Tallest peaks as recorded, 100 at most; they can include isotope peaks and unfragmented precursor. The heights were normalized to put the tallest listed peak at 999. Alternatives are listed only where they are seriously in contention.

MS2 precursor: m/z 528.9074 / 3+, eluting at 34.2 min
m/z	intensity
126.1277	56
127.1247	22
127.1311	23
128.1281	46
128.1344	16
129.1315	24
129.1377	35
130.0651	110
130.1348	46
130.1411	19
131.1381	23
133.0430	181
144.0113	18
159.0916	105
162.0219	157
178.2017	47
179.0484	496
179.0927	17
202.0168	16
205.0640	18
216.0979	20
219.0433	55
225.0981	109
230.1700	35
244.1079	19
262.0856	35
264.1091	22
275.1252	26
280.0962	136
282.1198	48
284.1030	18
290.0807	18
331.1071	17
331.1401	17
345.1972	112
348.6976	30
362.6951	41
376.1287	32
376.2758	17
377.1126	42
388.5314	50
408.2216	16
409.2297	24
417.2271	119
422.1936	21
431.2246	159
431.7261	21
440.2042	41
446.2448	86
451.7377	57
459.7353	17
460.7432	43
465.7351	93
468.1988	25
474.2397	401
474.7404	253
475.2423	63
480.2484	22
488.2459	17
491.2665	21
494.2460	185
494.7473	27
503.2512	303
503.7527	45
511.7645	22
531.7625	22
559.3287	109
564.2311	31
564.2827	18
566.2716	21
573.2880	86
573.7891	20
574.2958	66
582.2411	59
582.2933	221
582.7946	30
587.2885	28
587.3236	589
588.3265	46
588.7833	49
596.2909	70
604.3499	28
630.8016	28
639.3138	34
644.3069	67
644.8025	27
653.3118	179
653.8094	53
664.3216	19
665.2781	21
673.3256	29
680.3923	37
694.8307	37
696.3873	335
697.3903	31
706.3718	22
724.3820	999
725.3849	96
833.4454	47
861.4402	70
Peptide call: [TMT6plex]-DELHHSGWNTC[Carbamidomethyl], probability 99%
PTMs: a TMT 6/10/11-plex tag on the N-terminus and carbamidomethylation on C11
Molecular formula: C64[13C]4H98N19[15N]O22S
Calculated monoisotopic mass: 1583.6990 Da
Error: +0.9 ppm
Share of listed intensity explained: 74%
Bond coverage: 9 of 10
Precursor neutral mass: 1583.700 Da
Termini: one end was not made by the enzyme
Matched peaks:
m/z 126.1277: tag reporter
m/z 127.1247: tag reporter
m/z 127.1311: tag reporter
m/z 128.1281: tag reporter
m/z 128.1344: tag reporter
m/z 129.1315: tag reporter
m/z 129.1377: tag reporter
m/z 130.1348: tag reporter
m/z 130.1411: tag reporter
m/z 131.1381: tag reporter
m/z 133.0430: imm. C(cam)
m/z 159.0916: imm. W
m/z 179.0484: y1
m/z 216.0979: internal NT
m/z 225.0981: internal HS
m/z 230.1700: tag ion
m/z 244.1079: internal GW
m/z 262.0856: y2-H2O
m/z 264.1091: internal HSG-H2O
m/z 275.1252: internal HH
m/z 280.0962: y2
m/z 282.1198: internal HSG
m/z 331.1401: internal SGW
m/z 345.1972: b1
m/z 362.6951: b4 2+
m/z 376.1287: y3-H2O
m/z 377.1126: y3-NH3
m/z 431.2246: b5 2+
m/z 431.7261: b5 2+ isotope
m/z 446.2448: a2
m/z 465.7351: b6-H2O 2+
m/z 468.1988: internal HSGW
m/z 474.2397: b2
m/z 475.2423: internal LHHS
m/z 494.2460: b7-H2O 2+
m/z 494.7473: b7-H2O 2+ isotope
m/z 503.2512: b7 2+
m/z 503.7527: b7 2+ isotope
m/z 559.3287: a3
m/z 587.2885: b8-H2O 2+
m/z 587.3236: b3
m/z 588.3265: b3 isotope
m/z 596.2909: b8 2+
m/z 644.3069: b9-H2O 2+
m/z 644.8025: b9-H2O 2+ isotope
m/z 653.3118: b9 2+
m/z 653.8094: b9 2+ isotope
m/z 694.8307: b10-H2O 2+
m/z 696.3873: a4
m/z 697.3903: a4 isotope
m/z 706.3718: b4-H2O
m/z 724.3820: b4
m/z 725.3849: b4 isotope
m/z 833.4454: a5
m/z 861.4402: b5

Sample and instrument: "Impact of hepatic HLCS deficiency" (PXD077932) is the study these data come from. Biological source: Mus musculus. Conditions of this sample: run type: fraction series; material: liver; genotype: Hlcs floxed; time: 24 h fasted; tmt mix: eGFP-injected control and iCre-injected Hlcs liver knockout; fraction: 12. Peptides were produced with trypsin as the protease. Acquired on Orbitrap Fusion Lumos with HCD.